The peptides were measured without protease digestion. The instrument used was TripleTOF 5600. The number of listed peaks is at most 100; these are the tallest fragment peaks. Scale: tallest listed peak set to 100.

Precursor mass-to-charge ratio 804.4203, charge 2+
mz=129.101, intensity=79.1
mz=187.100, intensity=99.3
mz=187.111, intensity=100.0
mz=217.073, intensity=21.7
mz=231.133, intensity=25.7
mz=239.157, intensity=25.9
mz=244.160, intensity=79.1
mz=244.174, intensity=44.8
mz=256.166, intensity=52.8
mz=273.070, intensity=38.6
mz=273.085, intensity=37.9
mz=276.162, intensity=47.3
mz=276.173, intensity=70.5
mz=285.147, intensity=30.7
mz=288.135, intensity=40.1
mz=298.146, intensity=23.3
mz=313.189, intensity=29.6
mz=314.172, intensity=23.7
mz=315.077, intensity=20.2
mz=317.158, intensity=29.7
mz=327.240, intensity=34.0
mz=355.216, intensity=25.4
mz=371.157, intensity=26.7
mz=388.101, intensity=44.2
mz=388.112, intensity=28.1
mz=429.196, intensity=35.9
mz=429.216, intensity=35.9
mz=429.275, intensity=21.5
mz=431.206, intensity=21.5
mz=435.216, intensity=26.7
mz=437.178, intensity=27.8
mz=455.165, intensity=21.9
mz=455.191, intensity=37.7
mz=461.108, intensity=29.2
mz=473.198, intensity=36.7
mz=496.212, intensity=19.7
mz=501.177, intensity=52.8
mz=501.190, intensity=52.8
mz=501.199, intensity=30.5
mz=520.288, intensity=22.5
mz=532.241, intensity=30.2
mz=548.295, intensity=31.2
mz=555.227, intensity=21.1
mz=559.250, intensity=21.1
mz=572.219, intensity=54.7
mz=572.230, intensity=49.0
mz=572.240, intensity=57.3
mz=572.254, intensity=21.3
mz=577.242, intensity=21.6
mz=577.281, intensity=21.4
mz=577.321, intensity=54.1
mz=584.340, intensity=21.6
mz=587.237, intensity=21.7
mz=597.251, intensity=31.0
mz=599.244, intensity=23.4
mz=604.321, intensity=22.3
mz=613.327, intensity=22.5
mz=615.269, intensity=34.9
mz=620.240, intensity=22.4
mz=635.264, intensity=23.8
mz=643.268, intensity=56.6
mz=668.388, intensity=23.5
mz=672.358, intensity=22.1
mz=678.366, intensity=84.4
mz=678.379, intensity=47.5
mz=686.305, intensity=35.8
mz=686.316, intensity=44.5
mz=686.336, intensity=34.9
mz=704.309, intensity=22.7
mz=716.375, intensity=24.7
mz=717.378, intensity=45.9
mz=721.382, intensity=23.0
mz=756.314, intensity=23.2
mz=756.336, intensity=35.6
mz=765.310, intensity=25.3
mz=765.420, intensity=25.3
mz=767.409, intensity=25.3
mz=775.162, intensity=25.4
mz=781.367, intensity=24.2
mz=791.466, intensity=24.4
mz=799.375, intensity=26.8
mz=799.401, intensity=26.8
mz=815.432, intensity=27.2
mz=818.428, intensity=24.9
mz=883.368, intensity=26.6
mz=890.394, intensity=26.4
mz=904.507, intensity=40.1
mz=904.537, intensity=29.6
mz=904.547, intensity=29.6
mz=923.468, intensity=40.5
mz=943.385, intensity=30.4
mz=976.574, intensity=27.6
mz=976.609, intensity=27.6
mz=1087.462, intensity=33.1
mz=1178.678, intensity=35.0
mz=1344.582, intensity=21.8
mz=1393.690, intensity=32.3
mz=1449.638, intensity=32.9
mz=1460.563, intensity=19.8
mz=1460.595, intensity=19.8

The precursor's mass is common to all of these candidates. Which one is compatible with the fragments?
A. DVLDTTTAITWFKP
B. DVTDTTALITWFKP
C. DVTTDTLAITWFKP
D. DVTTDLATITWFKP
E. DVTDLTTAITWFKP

Answer: B
How many b and y ions does each candidate match? 5 for A, 8 for B, 6 for C, 6 for D and 5 for E.

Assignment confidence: secure, 99%
Peak assignments: 187.11 a2 | 244.16 y2 | 298.15 b3-H2O | 532.24 b5 | 577.32 y4 | 615.27 b6-H2O | 678.37 y5 | 686.31 b7-H2O | 704.31 b7 | 791.47 y6 | 799.38 b8-H2O | 904.54 y7 | 1393.69 y12